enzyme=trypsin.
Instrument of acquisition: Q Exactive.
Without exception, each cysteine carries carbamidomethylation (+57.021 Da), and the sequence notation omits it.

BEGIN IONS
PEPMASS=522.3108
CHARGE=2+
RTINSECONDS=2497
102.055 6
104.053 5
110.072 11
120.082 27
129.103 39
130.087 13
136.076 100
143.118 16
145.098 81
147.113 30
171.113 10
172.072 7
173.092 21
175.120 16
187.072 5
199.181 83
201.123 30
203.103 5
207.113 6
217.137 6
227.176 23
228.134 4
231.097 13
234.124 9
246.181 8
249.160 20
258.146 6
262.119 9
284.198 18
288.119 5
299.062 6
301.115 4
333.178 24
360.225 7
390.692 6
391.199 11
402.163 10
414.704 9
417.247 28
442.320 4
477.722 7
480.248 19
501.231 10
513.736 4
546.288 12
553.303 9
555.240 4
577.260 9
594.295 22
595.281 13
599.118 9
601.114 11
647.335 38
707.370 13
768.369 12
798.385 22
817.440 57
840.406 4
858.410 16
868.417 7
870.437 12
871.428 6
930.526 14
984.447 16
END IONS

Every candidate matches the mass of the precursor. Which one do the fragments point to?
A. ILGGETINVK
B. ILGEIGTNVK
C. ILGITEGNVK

Option C: ILGITEGNVK. Matched b and y ions per candidate: 7 for A, 7 for B and 10 for C.

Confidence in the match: 99%
Labelled peaks:
147.11,y1
246.18,y2
360.23,y3
417.25,y4
546.29,y5
647.34,y6
817.44,y8
930.53,y9
227.18,b2
284.20,b3
129.10,y1-H2O
130.09,y1-NH3
199.18,a2
288.12,int TEG
301.12,int EGN
402.16,int TEGN
102.06,imm E
Likely also present: TAYINFGEK (2+, m/z 521.77): b2 173.09, y3 333.18, y4 480.25, y6 707.37, y7 870.44